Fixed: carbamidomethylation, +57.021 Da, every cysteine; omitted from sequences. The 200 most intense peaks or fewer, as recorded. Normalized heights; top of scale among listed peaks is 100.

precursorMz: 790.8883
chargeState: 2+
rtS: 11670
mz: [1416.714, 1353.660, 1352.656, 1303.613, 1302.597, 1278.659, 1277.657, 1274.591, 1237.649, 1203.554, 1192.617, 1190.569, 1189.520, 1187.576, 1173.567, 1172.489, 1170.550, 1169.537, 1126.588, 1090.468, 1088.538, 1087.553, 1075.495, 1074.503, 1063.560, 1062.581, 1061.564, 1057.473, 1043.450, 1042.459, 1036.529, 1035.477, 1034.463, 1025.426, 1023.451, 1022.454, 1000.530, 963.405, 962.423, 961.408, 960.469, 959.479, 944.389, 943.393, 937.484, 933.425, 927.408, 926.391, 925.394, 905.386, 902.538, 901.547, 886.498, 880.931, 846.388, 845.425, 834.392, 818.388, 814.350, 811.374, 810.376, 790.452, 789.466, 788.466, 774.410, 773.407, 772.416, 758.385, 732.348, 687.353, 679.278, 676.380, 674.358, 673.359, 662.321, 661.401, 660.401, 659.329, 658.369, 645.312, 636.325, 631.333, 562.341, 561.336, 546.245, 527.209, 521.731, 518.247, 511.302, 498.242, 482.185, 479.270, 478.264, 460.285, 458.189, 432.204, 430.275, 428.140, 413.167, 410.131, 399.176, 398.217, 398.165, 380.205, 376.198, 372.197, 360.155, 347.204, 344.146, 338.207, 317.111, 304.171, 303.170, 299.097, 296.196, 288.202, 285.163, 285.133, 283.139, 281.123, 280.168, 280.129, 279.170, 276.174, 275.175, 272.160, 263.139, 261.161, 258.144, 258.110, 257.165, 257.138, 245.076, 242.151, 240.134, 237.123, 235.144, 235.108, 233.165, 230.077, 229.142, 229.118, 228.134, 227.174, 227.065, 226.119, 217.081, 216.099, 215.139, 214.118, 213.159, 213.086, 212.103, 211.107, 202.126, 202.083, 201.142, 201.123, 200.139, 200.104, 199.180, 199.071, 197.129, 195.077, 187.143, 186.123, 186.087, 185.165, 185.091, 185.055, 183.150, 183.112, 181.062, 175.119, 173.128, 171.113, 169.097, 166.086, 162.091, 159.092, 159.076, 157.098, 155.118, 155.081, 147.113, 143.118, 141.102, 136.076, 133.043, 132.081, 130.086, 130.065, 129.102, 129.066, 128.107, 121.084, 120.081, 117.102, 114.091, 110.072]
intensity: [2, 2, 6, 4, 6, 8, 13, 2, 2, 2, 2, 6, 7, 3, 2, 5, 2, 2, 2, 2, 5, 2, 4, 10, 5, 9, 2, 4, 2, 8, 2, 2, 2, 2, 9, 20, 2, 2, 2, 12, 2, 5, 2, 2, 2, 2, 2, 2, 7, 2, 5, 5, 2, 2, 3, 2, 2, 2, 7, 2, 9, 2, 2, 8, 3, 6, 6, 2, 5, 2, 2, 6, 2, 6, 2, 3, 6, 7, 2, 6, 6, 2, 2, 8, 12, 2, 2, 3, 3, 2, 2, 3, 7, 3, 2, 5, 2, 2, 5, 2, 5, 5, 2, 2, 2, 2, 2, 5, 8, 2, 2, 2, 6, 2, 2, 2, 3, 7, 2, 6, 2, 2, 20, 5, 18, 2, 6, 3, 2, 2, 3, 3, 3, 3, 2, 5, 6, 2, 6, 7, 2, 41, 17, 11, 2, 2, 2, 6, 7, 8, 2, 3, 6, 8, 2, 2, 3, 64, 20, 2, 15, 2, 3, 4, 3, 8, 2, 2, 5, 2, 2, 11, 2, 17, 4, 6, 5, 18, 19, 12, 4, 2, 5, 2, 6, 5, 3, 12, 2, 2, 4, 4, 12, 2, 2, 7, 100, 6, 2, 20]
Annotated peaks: 120.081 is imm(F), 201.123 is a2, 229.118 is b2, 110.072 is imm(H), 279.170 is y2, 166.086 is y1, 546.245 is internal NFHF, 344.146 is b3, 211.107 is b2-H2O, 1042.459 is b9, 121.084 is imm(F) M+1, 1189.520 is b10, 1302.597 is b11, 676.380 is y5, 1352.656 is y11, 399.176 is internal NFH, 432.204 is internal FHF, 1172.489 is b10-NH3, 398.217 is internal HFI, 732.348 is y12-H2O++, 511.302 is internal HFIL, 261.161 is y2-H2O, 317.111 is internal DNS, 1353.660 is y11 M+1, 1025.426 is b9-NH3, 202.126 is a2 M+1, 527.209 is b5-H2O, 937.484 is y7, 458.189 is b4, 299.097 is internal DNS-H2O, 498.242 is internal VNFH, 905.386 is b8, 521.731 is b9++, 1237.649 is y10
Sequence: VEDNSVNFHFILF
Certainty: very high
Modified residues: none
Chemical formula: C75H105N17O21
Precursor error: -3.2 ppm
Explained intensity: 34%
Observed mass: 1579.762 Da
Cleavage: one end was not made by the enzyme

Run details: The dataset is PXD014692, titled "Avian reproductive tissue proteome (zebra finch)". The material is from Taeniopygia guttata. Conditions of this sample: run type: fraction series; extract: RIPA buffer protein extract, SDS-PAGE in-gel tryptic digest. Proteins were proteolysed with trypsin. Measured on Q Exactive (HCD).